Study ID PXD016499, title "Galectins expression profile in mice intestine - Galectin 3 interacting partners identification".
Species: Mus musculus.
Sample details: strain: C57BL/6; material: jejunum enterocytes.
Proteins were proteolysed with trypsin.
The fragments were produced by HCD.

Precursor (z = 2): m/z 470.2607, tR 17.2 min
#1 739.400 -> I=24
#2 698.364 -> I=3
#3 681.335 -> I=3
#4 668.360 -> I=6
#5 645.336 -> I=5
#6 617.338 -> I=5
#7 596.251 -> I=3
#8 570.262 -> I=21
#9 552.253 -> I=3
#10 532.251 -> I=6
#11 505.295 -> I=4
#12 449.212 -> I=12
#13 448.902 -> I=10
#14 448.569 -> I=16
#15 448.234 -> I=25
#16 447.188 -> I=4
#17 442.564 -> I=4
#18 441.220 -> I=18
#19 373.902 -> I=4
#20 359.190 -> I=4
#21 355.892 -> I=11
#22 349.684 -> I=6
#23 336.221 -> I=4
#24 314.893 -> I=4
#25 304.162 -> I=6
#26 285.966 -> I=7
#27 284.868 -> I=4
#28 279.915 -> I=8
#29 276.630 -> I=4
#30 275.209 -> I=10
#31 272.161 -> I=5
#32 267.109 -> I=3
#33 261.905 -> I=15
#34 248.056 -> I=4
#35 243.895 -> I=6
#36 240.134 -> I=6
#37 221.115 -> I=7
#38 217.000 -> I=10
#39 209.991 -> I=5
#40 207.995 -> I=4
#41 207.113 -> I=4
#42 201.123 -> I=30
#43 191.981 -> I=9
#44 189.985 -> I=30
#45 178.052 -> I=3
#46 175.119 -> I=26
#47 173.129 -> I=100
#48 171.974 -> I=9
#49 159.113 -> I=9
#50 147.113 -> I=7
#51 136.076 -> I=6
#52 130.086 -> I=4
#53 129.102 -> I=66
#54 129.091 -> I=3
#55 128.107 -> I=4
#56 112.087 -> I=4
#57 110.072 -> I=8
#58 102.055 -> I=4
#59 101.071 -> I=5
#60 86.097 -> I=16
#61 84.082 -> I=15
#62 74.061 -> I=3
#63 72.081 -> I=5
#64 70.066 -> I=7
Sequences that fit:
1) TVAYTEKK, very high, 99%
Precursor mass error: -0.5 ppm
Backbone bonds with an ion: 5 of 7
Neutral mass: 938.507 Da
Matched peaks:
#1 739.400 -> I=24 [y6]
#2 698.364 -> I=3 [none]
#3 681.335 -> I=3 [none]
#4 668.360 -> I=6 [y5]
#5 645.336 -> I=5 [none]
#6 617.338 -> I=5 [none]
#7 596.251 -> I=3 [none]
#8 570.262 -> I=21 [none]
#9 552.253 -> I=3 [none]
#10 532.251 -> I=6 [none]
#11 505.295 -> I=4 [y4]
#12 449.212 -> I=12 [none]
#13 448.902 -> I=10 [none]
#14 448.569 -> I=16 [none]
#15 448.234 -> I=25 [none]
#16 447.188 -> I=4 [none]
#17 442.564 -> I=4 [none]
#18 441.220 -> I=18 [none]
#19 373.902 -> I=4 [none]
#20 359.190 -> I=4 [internal TEK]
#21 355.892 -> I=11 [none]
#22 349.684 -> I=6 [none]
#23 336.221 -> I=4 [none]
#24 314.893 -> I=4 [none]
#25 304.162 -> I=6 [none]
#26 285.966 -> I=7 [none]
#27 284.868 -> I=4 [none]
#28 279.915 -> I=8 [none]
#29 276.630 -> I=4 [none]
#30 275.209 -> I=10 [y2]
#31 272.161 -> I=5 [b3]
#32 267.109 -> I=3 [none]
#33 261.905 -> I=15 [none]
#34 248.056 -> I=4 [none]
#35 243.895 -> I=6 [none]
#36 240.134 -> I=6 [none]
#37 221.115 -> I=7 [none]
#38 217.000 -> I=10 [none]
#39 209.991 -> I=5 [none]
#40 207.995 -> I=4 [none]
#41 207.113 -> I=4 [none]
#42 201.123 -> I=30 [b2]
#43 191.981 -> I=9 [none]
#44 189.985 -> I=30 [none]
#45 178.052 -> I=3 [none]
#46 175.119 -> I=26 [none]
#47 173.129 -> I=100 [a2]
#48 171.974 -> I=9 [none]
#49 159.113 -> I=9 [none]
#50 147.113 -> I=7 [y1]
#51 136.076 -> I=6 [Imm-Y]
#52 130.086 -> I=4 [y1-NH3]
#53 129.102 -> I=66 [y1-H2O]
#54 129.091 -> I=3 [none]
#55 128.107 -> I=4 [none]
#56 112.087 -> I=4 [none]
#57 110.072 -> I=8 [none]
#58 102.055 -> I=4 [Imm-E]
#59 101.071 -> I=5 [none]
#60 86.097 -> I=16 [none]
#61 84.082 -> I=15 [Imm-K-NH3]
#62 74.061 -> I=3 [a1]
#63 72.081 -> I=5 [Imm-V]
#64 70.066 -> I=7 [none]